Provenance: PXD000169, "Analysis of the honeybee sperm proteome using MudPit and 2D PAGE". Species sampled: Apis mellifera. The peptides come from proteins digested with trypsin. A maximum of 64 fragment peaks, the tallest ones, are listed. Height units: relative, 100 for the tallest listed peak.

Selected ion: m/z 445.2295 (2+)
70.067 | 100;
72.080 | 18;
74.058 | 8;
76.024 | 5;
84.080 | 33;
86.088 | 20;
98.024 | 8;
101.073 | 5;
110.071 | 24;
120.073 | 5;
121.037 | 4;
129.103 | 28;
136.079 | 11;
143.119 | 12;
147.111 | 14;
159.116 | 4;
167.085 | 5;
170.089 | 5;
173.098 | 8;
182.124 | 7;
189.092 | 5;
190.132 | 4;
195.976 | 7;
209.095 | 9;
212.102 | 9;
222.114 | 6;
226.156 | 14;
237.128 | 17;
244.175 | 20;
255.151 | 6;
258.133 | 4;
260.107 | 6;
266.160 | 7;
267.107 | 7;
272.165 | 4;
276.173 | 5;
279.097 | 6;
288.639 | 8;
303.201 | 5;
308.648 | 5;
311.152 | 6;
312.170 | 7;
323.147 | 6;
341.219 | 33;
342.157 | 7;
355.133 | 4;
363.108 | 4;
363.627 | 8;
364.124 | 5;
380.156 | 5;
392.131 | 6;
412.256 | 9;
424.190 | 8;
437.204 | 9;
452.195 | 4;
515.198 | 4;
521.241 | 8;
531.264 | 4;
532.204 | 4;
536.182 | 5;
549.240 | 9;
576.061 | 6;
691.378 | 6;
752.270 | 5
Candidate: PNEHAPPK, very likely
Formula: C39H60N12O12 | Bonds covered: 4 of 7 | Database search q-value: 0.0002 | Protein match: Uncharacterized protein LOC102654309 (LOC102654309, A0A7M7KYA4) | Specificity: one end was not made by the enzyme | Residues the ladder does not order: P1-N2, E3-H4
Peak identities:
y1	147.11
y3	341.22
y4	412.26
b2	212.10
b5	549.24
y1-H2O	129.10
y2-H2O	226.16
b5-NH3	532.20
a5	521.24
NEHA internal	452.20
immonium P	70.07
immonium K-NH3	84.08
immonium H	110.07